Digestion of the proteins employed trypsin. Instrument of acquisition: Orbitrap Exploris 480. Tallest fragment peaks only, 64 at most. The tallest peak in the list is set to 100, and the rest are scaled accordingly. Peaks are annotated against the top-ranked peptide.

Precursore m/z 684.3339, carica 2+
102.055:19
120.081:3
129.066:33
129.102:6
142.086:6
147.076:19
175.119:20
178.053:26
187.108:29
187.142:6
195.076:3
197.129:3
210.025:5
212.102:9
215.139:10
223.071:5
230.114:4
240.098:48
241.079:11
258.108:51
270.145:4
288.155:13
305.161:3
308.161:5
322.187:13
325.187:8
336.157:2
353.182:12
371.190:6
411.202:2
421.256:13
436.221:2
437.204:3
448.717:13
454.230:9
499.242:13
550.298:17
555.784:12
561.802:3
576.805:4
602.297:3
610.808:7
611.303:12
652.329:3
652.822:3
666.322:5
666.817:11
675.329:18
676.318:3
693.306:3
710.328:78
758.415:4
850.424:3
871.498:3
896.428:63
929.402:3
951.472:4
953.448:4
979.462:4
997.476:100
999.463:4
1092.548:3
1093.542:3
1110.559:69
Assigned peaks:
102.055: a1
120.081: immonium F
175.119: y1
197.129: int LT-18
215.139: int LT
230.114: a2
240.098: b2-18
241.079: b2-17
258.108: b2
270.145: int TK[+58.0055]-18
288.155: int TK[+58.0055]
305.161: y2-17
322.187: y2
353.182: b3-18
371.190: b3
421.256: y3
448.717: y6(2+)
454.230: b4-18
499.242: y7(2+)
550.298: y4
555.784: y8(2+)
610.808: y9-18(2+)
611.303: y9-17(2+)
675.329: precursor-18(2+)
693.306: y5-17
710.328: y5
896.428: y6
929.402: b7-18
979.462: y7-18
997.476: y7
1092.548: y8-18
1093.542: y8-17
1110.559: y8
Possible peptides: {"EQLTK[+58.0055]C[+57.0215]EVFR": "75%", "none of these": "25%"}